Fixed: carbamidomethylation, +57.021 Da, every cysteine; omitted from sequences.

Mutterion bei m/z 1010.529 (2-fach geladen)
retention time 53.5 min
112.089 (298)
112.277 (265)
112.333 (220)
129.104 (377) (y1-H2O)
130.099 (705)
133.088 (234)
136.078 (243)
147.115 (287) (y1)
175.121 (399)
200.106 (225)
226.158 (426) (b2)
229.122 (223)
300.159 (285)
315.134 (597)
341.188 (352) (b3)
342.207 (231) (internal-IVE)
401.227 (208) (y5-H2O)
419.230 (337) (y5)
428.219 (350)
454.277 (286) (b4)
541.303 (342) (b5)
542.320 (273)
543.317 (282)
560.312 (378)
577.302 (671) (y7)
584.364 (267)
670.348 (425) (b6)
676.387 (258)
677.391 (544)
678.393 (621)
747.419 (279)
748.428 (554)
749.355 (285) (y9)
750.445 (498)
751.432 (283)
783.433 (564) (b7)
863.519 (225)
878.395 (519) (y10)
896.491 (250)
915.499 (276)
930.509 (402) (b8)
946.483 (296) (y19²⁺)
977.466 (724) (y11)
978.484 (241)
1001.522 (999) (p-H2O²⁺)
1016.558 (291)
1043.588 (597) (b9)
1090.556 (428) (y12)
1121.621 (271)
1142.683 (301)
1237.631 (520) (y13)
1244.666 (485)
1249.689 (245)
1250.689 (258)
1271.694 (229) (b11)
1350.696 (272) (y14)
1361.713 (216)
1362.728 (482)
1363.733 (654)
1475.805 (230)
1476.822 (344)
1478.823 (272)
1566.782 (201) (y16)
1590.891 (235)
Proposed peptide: KPDLSELFIVEGDSAGGSAK [0.98]
Calculated monoisotopic mass: 2019.0161 Da; Intensity explained: 42%; Cleavages seen: 14 of 19; Species: Brochothrix thermosphacta; Stretches of unproven order: G12-D13, S14-A15, G16-A19

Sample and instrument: Experimental condition: material: bacterial cells; medium: meat simulation medium; time: exponential growth phase. Proteolytic enzyme: trypsin. Data were collected with HCD fragmentation on Q Exactive HF-X.